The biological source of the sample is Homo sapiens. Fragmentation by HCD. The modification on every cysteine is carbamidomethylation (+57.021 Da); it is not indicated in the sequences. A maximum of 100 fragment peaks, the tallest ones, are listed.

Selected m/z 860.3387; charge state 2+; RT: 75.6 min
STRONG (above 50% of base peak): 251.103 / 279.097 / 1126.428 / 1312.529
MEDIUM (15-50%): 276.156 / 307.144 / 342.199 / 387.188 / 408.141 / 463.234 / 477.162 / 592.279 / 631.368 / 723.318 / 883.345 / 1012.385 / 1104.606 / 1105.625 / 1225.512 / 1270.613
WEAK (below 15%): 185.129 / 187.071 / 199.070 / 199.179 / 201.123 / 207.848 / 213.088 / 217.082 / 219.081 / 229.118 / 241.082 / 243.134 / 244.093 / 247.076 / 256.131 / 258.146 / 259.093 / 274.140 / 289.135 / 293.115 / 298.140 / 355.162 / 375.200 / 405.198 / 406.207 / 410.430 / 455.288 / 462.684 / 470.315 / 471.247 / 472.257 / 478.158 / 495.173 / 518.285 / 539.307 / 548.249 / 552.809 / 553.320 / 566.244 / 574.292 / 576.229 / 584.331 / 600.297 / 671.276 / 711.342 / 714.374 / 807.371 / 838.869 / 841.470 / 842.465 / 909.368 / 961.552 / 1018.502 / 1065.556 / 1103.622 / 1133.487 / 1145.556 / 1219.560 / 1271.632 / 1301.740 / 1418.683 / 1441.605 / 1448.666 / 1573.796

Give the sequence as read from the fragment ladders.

The 2+ precursor ion, m/z 860.3387, has neutral mass 1718.663 Da.

Series: y; read from: C-terminus; start: water plus a proton (19.018):
y2 307.144: +288.126 = a gap, perhaps C(+57.02) + K
y3 406.207: +99.063 = V
y4 463.234: +57.027 = G
y5 592.279: +129.045 = E
y6 723.318: +131.039 = M
y7 883.345: +160.027 = C(+57.02)
y8 1012.385: +129.040 = E
y9 1126.428: +114.043 = N
y10 1225.512: +99.084 = V
y11 1312.529: +87.017 = S
Subtract the last y ion from the whole peptide (MH+): 407.14 = a gap of unknown composition

b ladder, read from the N-terminal end, beginning with a proton (1.007):
b2 279.097: +278.090 = a gap, perhaps D + Y, or F + M, or M + M(+15.99)
b3 408.141: +129.044 = E
b4 495.173: +87.032 = S

The steps fix {278.090}ESVNECMEGV{288.126}, where a mass stands for residues that they leave open.

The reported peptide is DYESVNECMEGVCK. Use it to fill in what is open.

Gap 278.090 -> DY (278.090)
Gap 288.126 -> C[Carbamidomethyl]K (288.126)
Whole peptide: calculated 1718.659 Da, measured 1718.663.

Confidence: 99%
Identified fragments: 307.144 is y2 +CK, 406.207 is y3 +V, 463.234 is y4 +G, 592.279 is y5 +E, 723.318 is y6 +M, 883.345 is y7 +C, 1012.385 is y8 +E, 1126.428 is y9 +N, 1225.512 is y10 +V, 1312.529 is y11 +S, 279.097 is b2 +DY, 408.141 is b3 +E, 495.173 is b4 +S, 289.135 is y2-18, 477.162 is b4-18, 576.229 is b5-18, 251.103 is a2, 187.071 is int EG, 199.070 is int ES-18, 217.082 is int ES, 244.093 is int NE, 293.115 is int YE